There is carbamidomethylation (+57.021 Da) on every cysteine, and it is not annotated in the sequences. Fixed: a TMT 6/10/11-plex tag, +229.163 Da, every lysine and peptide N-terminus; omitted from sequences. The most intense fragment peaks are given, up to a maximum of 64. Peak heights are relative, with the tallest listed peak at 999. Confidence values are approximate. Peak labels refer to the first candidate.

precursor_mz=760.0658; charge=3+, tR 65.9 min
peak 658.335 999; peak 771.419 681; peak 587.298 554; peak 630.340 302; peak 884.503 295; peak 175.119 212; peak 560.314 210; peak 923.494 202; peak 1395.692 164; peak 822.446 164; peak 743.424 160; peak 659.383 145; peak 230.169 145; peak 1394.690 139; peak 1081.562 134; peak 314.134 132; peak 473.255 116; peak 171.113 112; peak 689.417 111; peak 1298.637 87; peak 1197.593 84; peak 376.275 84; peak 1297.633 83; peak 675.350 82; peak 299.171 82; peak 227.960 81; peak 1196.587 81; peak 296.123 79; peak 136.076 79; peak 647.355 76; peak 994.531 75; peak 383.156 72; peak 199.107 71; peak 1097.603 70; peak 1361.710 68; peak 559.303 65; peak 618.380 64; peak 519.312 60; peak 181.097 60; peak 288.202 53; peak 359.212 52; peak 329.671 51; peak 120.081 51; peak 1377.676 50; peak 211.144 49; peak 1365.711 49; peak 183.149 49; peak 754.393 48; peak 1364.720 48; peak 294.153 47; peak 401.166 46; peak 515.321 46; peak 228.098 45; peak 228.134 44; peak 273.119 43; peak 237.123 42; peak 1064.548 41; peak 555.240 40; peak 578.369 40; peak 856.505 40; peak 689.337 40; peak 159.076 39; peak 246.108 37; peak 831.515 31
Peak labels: 658.34 [b4], 771.42 [b5], 587.30 [b3], 630.34 [a4], 884.50 [b6], 175.12 [y1], 560.31 [y5], 923.49 [y8], 1395.69 [y13 M+1], 822.45 [y7], 743.42 [a5], 659.38 [y6], 230.17 [tag ion], 1394.69 [y13], 1081.56 [y10], 314.13 [PTD internal], 473.26 [b2], 171.11 [PT-28 internal], 1298.64 [y12 M+1], 1197.59 [y11 M+1], 1297.63 [y12], 299.17 [NAI internal], 1196.59 [y11], 296.12 [PTD-18 internal], 136.08 [Y immonium], 994.53 [y9], 199.11 [PT internal], 559.30 [a3], 181.10 [PT-18 internal], 288.20 [y2], 359.21 [b1], 211.14 [LP internal], 183.15 [LP-28 internal], 754.39 [y14^2], 401.17 [PTDS internal], 273.12 [GNT internal], 856.51 [a6], 689.34 [y13-17^2], 159.08 [SA internal]
Peptide matches:
  ENNAILPTDSATYVGNTLR (high, 99%)
Chemical formula: C95[13C]4H161N26[15N]O34; Theoretical neutral mass: 2277.1804 Da; Explained intensity: 81%; From protein: Lachesin (Lac, Q24372); Residues: 172-190; Taxon: Drosophila melanogaster; Precursor neutral mass: 2277.176 Da; Order not shown by the fragments: G15-T17

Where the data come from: In terms of species, the sample is from Drosophila melanogaster. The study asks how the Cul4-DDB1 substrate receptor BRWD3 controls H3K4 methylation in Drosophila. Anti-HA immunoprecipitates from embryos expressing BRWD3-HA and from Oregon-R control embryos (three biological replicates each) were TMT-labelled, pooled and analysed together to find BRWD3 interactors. Conditions of this sample: material: embryos; time: 18-24 h after egg laying; extract: anti-HA immunoprecipitation; mixed conditions: BRWD3-HA IP and Oregon-R control IP, 3 replicates each. Cleaved with trypsin. MS instrument: Orbitrap Fusion | fragmentation: HCD.